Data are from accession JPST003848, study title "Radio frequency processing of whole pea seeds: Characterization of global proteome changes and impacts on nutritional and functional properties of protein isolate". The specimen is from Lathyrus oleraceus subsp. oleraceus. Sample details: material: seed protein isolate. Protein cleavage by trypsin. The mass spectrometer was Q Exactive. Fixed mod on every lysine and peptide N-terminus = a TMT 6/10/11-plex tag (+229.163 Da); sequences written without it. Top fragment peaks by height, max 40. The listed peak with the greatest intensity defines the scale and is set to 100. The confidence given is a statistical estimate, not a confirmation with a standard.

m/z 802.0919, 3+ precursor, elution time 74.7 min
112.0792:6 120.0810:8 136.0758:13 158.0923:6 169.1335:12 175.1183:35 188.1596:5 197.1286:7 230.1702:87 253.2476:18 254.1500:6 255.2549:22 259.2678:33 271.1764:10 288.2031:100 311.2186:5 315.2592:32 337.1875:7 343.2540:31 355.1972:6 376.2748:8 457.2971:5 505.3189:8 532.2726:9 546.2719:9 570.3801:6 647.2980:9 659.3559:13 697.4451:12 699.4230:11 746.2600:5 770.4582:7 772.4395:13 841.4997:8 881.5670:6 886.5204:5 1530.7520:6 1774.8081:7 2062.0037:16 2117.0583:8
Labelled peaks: {"136.0758": "immonium Y", "158.0923": "y1-17", "169.1335": "int(PV-28)", "175.1183": "y1", "197.1286": "int(PV)", "230.1702": "intact tag", "254.1500": "int(PVG)", "271.1764": "y2-17", "288.2031": "y2", "315.2592": "a1", "343.2540": "b1", "355.1972": "int(PVGT)", "532.2726": "y4", "647.2980": "y5", "697.4451": "b5", "881.5670": "b7", "2062.0037": "y18", "2117.0583": "b17"}
Assignment: LPVGTIAYLVN[Deamidated]RDDDEDLR (prob. 0.75)